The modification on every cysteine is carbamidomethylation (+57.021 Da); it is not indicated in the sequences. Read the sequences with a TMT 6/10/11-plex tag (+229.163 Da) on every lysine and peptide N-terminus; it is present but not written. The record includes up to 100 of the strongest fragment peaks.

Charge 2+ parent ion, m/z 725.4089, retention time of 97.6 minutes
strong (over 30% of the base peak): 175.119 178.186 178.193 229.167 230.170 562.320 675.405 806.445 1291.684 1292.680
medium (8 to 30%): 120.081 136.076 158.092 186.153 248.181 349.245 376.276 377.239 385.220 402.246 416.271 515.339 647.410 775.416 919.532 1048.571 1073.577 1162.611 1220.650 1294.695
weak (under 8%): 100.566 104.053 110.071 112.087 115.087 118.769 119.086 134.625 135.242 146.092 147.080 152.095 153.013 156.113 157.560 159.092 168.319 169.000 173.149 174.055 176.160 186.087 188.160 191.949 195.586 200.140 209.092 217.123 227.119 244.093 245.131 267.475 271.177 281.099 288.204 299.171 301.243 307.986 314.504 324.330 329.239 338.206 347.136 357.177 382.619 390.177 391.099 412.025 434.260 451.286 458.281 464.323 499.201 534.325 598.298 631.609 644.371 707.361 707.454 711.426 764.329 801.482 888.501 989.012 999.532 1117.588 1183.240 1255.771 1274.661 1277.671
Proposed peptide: FGQIMIENLR (almost certain, 99%)
Elemental formula: C62[13C]4H109N16[15N]O17S
Theoretical neutral mass: 1448.8013 Da
Explained intensity: 47%
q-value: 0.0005
Protein match: Leucine carboxyl methyltransferase 1 (LCMT1, Q9UIC8)
Organism: Homo sapiens
Measured neutral mass: 1448.803 Da
Assignments: 104.05: imm(M), 112.09: imm(R-NH3), 120.08: imm(F), 158.09: y_1-NH3, 175.12: y_1, 230.17: tag ion, 271.18: y_2-NH3, 288.20: y_2, 299.17: int(GQI), 349.25: a_1, 357.18: int(IEN), 377.24: b_1, 385.22: y_3-NH3, 402.25: y_3, 434.26: b_2, 534.33: a_3, 562.32: b_3, 644.37: y_5, 647.41: a_4, 675.41: b_4, 775.42: y_6, 806.45: b_5, 888.50: y_7, 919.53: b_6, 999.53: y_8-NH3, 1048.57: b_7, 1073.58: y_9, 1162.61: b_8

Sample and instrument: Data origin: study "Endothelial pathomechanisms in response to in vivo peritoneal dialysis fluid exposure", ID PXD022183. In terms of species, the sample is from Homo sapiens. Micro-dissected arteriolar rings lysed in urea/thiourea/CHAPS buffer, FASP tryptic digestion, TMT 10-plex labelling, pooled, high-pH reverse-phase offline fractionation, low-pH nano-LC-MS/MS with data-dependent top-15 HCD on Orbitrap. Proteolysis: trypsin. The peptide ions were fragmented by HCD; the mass spectrometer was Q Exactive.